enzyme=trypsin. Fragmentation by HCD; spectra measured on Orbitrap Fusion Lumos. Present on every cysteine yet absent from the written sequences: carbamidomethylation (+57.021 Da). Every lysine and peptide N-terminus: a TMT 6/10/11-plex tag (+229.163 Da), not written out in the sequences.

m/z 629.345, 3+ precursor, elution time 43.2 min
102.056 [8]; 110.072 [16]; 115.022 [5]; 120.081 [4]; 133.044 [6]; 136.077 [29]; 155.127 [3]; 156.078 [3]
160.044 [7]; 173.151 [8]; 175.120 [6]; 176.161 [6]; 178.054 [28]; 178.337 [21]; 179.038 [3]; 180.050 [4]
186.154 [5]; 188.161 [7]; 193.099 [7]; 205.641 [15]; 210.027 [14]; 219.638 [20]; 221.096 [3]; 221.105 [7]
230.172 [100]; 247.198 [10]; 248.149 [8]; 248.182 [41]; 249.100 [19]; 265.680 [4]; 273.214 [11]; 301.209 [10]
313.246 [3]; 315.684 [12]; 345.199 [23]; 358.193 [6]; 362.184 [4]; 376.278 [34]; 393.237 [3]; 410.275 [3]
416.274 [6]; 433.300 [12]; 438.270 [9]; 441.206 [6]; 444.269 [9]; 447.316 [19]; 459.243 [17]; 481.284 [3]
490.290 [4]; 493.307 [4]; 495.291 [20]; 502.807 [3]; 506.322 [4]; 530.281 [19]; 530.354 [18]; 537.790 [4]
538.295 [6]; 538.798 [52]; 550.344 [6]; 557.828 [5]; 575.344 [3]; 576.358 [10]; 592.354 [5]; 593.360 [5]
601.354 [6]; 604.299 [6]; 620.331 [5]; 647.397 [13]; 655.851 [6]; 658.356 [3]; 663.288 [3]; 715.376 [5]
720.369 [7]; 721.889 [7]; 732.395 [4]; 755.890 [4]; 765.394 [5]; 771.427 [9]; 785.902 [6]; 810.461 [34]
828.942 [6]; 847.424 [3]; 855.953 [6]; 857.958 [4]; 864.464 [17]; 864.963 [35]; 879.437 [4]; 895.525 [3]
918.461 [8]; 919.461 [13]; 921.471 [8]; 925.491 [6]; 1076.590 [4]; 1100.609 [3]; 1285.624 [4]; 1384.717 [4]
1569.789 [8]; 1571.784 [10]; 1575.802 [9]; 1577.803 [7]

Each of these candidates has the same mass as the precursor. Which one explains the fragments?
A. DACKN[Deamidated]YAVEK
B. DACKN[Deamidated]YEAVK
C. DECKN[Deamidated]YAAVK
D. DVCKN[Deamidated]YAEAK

D.

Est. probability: 0.99
Fragment ions: {"102.056": "immonium E", "133.044": "immonium C(cam)", "136.077": "immonium Y", "230.172": "cleaved tag", "345.199": "b(1)", "376.278": "y(1)", "416.274": "a(2)", "444.269": "b(2)", "447.316": "y(2)", "481.284": "b(4)++", "530.281": "b(5)-NH3++", "538.798": "b(5)++", "576.358": "y(3)", "604.299": "b(3)", "620.331": "b(6)++", "647.397": "y(4)", "655.851": "b(7)++", "720.369": "b(8)++", "721.889": "y(8)++", "732.395": "int. VCKN[Deamidated]", "755.890": "b(9)++", "771.427": "y(9)++", "810.461": "y(5)", "925.491": "y(6)", "1076.590": "b(5)"}